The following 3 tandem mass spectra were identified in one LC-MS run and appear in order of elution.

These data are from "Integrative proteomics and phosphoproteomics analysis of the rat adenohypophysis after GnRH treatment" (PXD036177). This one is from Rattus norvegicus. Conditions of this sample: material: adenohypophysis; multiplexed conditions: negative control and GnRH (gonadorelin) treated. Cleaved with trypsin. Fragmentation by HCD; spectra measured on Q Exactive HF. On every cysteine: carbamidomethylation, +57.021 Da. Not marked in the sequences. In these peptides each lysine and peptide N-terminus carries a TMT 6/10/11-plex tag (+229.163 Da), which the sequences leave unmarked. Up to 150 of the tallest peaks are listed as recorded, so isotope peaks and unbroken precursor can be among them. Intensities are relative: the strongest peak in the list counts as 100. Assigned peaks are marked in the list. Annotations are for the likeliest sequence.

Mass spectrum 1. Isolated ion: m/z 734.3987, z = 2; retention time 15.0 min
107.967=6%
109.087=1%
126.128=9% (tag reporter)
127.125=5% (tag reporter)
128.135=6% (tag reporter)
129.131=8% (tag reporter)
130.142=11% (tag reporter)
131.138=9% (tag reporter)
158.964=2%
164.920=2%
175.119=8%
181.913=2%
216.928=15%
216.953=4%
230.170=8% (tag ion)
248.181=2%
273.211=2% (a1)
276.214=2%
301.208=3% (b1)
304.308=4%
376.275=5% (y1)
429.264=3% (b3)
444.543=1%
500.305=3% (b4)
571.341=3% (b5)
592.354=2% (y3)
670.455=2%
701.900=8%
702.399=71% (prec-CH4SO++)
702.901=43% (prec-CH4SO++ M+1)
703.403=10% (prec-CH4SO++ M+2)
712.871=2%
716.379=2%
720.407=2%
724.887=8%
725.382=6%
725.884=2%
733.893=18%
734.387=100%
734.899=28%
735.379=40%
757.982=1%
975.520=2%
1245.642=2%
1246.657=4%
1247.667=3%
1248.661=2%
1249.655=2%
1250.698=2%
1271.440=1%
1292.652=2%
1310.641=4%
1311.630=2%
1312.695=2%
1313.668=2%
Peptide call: AGAAASAM(+15.99)SEK
P(correct): 0.90
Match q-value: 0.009; Order not shown by the fragments: G2-A3, S6-M8, S9-E10

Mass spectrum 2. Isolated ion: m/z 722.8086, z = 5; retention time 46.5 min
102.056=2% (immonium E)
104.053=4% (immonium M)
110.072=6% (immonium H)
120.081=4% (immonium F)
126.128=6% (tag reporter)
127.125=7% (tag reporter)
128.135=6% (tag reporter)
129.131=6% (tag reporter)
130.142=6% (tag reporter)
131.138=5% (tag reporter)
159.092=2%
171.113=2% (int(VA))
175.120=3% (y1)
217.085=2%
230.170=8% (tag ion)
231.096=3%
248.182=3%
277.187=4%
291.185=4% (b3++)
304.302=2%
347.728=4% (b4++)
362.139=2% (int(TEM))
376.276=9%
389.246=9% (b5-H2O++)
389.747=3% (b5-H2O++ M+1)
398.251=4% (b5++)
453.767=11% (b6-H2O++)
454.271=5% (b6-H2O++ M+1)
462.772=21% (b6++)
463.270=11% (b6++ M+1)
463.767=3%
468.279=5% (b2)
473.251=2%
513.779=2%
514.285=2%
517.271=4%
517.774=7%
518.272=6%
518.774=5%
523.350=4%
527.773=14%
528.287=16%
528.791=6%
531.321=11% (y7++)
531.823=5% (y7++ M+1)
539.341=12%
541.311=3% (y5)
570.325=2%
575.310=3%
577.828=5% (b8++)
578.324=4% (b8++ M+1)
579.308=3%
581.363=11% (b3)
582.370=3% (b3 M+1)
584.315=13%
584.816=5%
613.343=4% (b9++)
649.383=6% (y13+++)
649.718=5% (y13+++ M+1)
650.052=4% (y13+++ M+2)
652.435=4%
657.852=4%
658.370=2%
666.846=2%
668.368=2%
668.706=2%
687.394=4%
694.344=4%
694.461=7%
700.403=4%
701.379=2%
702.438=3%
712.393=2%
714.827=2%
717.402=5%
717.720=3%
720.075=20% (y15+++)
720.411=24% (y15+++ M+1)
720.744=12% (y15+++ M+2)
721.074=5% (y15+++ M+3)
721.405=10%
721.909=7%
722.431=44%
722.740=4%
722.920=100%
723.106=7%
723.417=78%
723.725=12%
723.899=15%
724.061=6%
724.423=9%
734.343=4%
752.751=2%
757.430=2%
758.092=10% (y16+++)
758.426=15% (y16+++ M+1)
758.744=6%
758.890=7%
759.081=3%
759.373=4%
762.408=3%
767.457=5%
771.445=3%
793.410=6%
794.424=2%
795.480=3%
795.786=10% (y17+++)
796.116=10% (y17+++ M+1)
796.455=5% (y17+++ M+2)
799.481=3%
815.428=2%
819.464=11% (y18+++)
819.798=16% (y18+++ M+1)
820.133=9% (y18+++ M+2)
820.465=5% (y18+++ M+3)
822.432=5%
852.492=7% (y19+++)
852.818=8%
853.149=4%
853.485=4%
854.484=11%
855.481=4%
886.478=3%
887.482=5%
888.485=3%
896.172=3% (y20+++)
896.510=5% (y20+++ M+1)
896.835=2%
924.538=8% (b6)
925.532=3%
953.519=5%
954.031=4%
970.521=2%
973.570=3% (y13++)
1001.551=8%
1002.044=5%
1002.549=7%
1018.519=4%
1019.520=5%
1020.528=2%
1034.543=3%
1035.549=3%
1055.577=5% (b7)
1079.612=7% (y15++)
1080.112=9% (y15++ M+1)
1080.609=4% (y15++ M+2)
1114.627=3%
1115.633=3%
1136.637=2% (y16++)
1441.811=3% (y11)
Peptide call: HTLITEMVALNPDFKPPADYKPPATR
P(correct): 0.99
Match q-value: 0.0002; Protein: Splicing factor 1 (Sf1, F1LM37); Location: 112-137; Order not shown by the fragments: H1-T2, P12-D13, F14-K15, P16-D19, Y20-K21, P22-T25

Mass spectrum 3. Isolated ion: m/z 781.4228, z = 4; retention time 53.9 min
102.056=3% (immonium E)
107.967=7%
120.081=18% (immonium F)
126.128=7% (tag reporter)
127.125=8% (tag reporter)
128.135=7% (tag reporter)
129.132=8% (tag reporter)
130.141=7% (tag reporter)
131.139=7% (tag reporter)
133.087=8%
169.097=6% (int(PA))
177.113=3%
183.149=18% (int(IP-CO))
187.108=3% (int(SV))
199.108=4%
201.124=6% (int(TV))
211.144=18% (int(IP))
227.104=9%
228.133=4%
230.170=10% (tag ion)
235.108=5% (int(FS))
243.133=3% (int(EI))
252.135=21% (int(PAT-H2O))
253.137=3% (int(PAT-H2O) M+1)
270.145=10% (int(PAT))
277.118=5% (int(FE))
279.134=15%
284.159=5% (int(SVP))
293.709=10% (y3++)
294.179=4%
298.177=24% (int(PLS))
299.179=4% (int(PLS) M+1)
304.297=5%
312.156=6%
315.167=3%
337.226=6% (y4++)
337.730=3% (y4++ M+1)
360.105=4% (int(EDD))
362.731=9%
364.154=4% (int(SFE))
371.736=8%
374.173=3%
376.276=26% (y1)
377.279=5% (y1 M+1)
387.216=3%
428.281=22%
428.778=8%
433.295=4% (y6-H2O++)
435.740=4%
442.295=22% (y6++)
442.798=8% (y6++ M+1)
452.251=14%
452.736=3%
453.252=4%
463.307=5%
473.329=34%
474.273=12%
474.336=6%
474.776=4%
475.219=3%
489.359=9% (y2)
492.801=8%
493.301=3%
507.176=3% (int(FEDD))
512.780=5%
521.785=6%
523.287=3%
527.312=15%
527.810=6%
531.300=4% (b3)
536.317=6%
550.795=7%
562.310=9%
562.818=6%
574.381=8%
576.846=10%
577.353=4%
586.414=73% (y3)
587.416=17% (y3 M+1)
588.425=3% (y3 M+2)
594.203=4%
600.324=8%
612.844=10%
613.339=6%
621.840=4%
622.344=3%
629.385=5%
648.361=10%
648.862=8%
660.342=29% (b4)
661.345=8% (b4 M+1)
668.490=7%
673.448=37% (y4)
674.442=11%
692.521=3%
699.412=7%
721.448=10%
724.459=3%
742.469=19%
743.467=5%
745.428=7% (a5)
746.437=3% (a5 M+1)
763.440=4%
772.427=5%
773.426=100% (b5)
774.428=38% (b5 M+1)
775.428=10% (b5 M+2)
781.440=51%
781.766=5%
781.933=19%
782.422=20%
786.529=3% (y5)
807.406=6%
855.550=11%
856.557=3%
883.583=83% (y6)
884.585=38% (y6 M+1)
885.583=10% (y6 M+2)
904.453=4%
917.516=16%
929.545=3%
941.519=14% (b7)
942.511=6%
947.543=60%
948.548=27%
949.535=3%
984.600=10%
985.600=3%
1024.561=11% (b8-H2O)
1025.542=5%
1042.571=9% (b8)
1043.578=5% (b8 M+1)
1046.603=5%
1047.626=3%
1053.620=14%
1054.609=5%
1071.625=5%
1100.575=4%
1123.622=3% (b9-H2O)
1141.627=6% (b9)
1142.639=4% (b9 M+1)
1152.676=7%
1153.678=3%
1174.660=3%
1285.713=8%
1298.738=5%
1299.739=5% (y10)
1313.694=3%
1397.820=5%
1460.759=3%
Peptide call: SDVEIPATVTAFSFEDDSVPLSPLK
P(correct): 0.99
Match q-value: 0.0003; Protein: Gamma-adducin (Add3, Q62847); Location: 402-426; Order not shown by the fragments: S1-V3, P6-A7, T10-E15, D16-V19